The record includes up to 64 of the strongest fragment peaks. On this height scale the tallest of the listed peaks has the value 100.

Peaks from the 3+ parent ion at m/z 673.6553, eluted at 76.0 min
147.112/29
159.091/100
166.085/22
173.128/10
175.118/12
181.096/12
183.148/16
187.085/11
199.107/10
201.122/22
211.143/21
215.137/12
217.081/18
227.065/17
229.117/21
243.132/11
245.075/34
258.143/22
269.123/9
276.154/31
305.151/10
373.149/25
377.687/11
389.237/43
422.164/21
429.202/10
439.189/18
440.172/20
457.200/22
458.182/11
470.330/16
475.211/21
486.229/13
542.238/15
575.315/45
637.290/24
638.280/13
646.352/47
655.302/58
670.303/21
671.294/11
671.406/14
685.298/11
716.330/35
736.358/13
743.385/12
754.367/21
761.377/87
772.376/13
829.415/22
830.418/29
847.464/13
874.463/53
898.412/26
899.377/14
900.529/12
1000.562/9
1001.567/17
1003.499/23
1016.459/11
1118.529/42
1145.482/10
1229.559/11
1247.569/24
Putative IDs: {"QGTTSPTVEDELDAWLEK": "99%"}
Modifications: none
Theoretical neutral mass: 2017.9480 Da
Precursor mass error: -2.0 ppm
Intensity explained: 66%
Bond coverage: 11 of 17
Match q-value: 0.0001
Order taken from the database: Q1-S5, P6-V8
Labelled peaks: 147.112 [y1+], 276.154 [y2+], 389.237 [y3+], 575.315 [y4+], 646.352 [y5+], 761.377 [y6+], 874.463 [y7+], 1003.499 [y8+], 1118.529 [y9+], 1247.569 [y10+], 475.211 [b5+], 772.376 [b8+], 1145.482 [b11+], 258.143 [y2-H2O+], 1229.559 [y10-H2O+], 269.123 [b3-H2O+], 457.200 [b5-H2O+], 458.182 [b5-NH3+], 655.302 [b7-H2O+], 754.367 [b8-H2O+], 173.128 [internal-TV-CO], 181.096 [internal-PT-H2O], 199.107 [internal-PT], 201.122 [internal-TV], 215.137 [internal-EL-CO], 217.081 [internal-ED-CO], 227.065 [internal-ED-H2O], 229.117 [internal-VE], 243.132 [internal-EL], 245.075 [internal-ED], 373.149 [internal-DAW], 486.229 [internal-LDAW], 542.238 [internal-PTVED], 159.091 [imm(W)]
Likely co-fragmented peptide: ERPFGEIWTDLSNPLLK/3 at m/z 672.36, with 470.330 [y4+], 671.406 [y6+], 716.330 [b6+], 829.415 [b7+], 1000.562 [y9+]

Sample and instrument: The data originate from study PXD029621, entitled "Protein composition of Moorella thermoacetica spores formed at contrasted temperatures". The sample under study is from Moorella thermoacetica ATCC 39073. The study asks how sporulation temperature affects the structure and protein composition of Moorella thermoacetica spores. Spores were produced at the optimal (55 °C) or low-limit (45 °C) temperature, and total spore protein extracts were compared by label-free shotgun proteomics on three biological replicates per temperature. Experimental condition: strain: ATCC 39073; material: spores; treatment: sporulation at 55 °C; medium: meat liver agar; extract: total spore protein extract. The peptides come from proteins digested with trypsin. Acquisition: HCD on Exactive Plus.